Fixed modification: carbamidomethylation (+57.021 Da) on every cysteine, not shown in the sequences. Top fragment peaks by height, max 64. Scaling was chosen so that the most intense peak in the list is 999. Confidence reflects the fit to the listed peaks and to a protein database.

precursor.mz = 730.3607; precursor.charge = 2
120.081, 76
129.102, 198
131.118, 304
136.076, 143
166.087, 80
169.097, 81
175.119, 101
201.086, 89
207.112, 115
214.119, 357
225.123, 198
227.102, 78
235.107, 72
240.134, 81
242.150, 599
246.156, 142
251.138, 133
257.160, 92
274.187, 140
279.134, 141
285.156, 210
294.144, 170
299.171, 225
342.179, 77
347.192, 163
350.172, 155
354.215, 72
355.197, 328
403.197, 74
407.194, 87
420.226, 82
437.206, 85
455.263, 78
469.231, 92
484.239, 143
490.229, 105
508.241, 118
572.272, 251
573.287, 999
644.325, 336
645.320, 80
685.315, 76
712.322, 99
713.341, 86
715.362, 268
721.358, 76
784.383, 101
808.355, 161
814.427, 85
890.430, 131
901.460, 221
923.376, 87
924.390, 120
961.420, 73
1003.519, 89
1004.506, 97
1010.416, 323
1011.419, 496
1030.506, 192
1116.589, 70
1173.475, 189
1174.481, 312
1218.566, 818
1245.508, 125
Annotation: 573.287 = y(5); 1218.566 = y(12); 242.150 = b(2); 644.325 = y(6); 355.197 = int. PEK; 715.362 = y(7); 572.272 = y(11)-H2O²⁺; 299.171 = b(3); 901.460 = y(9); 225.123 = b(2)-NH3; 1030.506 = y(10); 347.192 = y(3); 484.239 = int. PEKE; 201.086 = y(2)-H2O; 814.427 = y(8); 240.134 = int. AAP; 721.358 = precursor-H2O²⁺
Plausible peptides:
1. LQGMESVAAPEKEA [secure]
Chemical formula: C61H102N16O23S
Error: +3.0 ppm
Matched intensity: 44%
Backbone bonds with an ion: 9 of 13
Observed mass: 1458.707 Da
Termini: one end was not made by the enzyme

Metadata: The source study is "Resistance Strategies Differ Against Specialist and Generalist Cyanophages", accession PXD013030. Sample conditions: organism: Synechococcus; treatment: uninfected. The proteins had been digested by trypsin. For these measurements the instrument was Q Exactive and fragmentation was done by HCD.